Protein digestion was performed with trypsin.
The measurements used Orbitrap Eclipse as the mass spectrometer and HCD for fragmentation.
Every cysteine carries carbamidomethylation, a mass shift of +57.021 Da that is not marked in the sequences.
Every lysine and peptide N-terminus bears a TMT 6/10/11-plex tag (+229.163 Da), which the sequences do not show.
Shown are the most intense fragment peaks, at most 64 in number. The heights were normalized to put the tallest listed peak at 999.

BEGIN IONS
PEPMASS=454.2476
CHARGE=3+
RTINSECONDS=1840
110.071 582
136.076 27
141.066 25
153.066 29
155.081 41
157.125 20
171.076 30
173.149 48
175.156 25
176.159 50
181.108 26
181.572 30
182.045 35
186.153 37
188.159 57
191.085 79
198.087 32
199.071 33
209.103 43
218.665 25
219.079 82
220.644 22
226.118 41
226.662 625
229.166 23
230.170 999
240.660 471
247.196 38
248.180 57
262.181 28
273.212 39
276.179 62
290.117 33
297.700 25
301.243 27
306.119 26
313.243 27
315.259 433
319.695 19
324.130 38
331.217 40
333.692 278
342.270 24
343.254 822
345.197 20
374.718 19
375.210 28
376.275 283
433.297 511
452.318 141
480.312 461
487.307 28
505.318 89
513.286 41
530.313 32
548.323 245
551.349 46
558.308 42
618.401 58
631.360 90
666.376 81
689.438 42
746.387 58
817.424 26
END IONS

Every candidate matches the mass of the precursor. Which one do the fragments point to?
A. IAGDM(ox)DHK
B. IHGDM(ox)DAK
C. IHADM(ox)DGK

C, peptide IHADM(ox)DGK. Matching the b and y ions to the spectrum gives 2 for A, 4 for B and 10 for C.

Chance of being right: 0.99
Fragment ions:
tag ion	230.170
b(1)	343.254
Imm-H	110.071
y(2)	433.297
b(2)++	240.660
b(2)	480.312
a(1)	315.259
y(1)	376.275
b(4)++	333.692
y(3)	548.323
a(2)	452.318
y(4)-CH4SO	631.360
b(4)	666.376
b(3)++	276.179
y(5)-CH4SO	746.387
b(3)	551.349
internal HA	209.103
internal HAD	324.130
y(3)-H2O	530.313
y(6)-CH4SO	817.424
internal HA-CO	181.108